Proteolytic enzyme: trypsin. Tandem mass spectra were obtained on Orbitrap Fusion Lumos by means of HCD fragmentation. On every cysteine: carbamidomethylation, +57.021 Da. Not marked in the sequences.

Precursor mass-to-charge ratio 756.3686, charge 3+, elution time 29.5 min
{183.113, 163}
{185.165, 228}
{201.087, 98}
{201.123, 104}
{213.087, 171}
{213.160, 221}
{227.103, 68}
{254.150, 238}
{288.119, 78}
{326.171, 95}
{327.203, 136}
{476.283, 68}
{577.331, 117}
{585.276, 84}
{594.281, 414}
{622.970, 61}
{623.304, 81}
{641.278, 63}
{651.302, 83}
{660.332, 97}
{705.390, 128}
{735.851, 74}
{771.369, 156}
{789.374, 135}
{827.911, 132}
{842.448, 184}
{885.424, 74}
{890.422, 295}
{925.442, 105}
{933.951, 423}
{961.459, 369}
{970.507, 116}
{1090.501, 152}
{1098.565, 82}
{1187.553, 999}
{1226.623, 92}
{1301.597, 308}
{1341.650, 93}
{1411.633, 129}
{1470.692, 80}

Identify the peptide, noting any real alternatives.
LSAEPDLAEDQQQHQTSITR
Match confidence: 0.99
Not ruled out: none in contention

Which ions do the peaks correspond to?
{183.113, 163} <b2-H2O>
{185.165, 228} <unknown>
{201.087, 98} <unknown>
{201.123, 104} <b2>
{213.087, 171} <unknown>
{213.160, 221} <unknown>
{227.103, 68} <unknown>
{254.150, 238} <b3-H2O>
{288.119, 78} <SAE internal>
{326.171, 95} <PDL internal>
{327.203, 136} <unknown>
{476.283, 68} <y4>
{577.331, 117} <y5>
{585.276, 84} <unknown>
{594.281, 414} <unknown>
{622.970, 61} <unknown>
{623.304, 81} <unknown>
{641.278, 63} <PDLAED internal>
{651.302, 83} <unknown>
{660.332, 97} <unknown>
{705.390, 128} <y6>
{735.851, 74} <y12(2+)>
{771.369, 156} <y13(2+)>
{789.374, 135} <unknown>
{827.911, 132} <y14(2+)>
{842.448, 184} <y7>
{885.424, 74} <y15(2+)>
{890.422, 295} <unknown>
{925.442, 105} <y16-NH3(2+)>
{933.951, 423} <y16(2+)>
{961.459, 369} <unknown>
{970.507, 116} <y8>
{1090.501, 152} <unknown>
{1098.565, 82} <y9>
{1187.553, 999} <unknown>
{1226.623, 92} <y10>
{1301.597, 308} <unknown>
{1341.650, 93} <y11>
{1411.633, 129} <unknown>
{1470.692, 80} <y12>

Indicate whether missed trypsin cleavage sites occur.
No.

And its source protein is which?
MICOS complex subunit mic19 (CTHT_0012250, G0S140, Chaetomium thermophilum), residues 76 to 95.

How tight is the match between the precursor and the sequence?
The error is +0.6 ppm, given a calculated m/z of 756.3681.